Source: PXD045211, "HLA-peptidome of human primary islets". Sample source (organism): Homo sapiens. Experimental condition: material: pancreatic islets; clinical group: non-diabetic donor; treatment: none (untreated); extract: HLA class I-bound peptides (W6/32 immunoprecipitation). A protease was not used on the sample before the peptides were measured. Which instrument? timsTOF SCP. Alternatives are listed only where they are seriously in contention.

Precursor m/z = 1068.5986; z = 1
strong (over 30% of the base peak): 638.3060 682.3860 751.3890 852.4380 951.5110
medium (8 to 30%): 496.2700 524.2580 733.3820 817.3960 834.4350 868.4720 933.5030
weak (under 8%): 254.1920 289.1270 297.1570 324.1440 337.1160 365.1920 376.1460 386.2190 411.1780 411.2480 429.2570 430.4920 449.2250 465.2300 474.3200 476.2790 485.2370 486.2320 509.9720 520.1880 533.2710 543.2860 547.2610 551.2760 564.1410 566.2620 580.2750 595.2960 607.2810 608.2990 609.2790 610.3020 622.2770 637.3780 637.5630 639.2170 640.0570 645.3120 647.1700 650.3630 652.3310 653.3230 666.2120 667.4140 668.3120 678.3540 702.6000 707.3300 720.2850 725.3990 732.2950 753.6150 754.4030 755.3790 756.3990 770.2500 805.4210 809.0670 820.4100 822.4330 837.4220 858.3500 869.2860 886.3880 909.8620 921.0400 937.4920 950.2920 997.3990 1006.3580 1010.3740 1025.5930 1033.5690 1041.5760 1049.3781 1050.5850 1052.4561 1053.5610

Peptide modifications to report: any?
No, none to report.

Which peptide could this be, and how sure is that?
SLWHNITVV (99%)

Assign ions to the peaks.
324.1440 → internal WH
365.1920 → internal HNI
496.2700 → a4
524.2580 → b4
551.2760 → internal LWHN
610.3020 → a5
638.3060 → b5
682.3860 → y6
733.3820 → b6-H2O
751.3890 → b6
834.4350 → b7-H2O
852.4380 → b7
868.4720 → y7
933.5030 → b8-H2O
951.5110 → b8
1050.5850 → precursor-H2O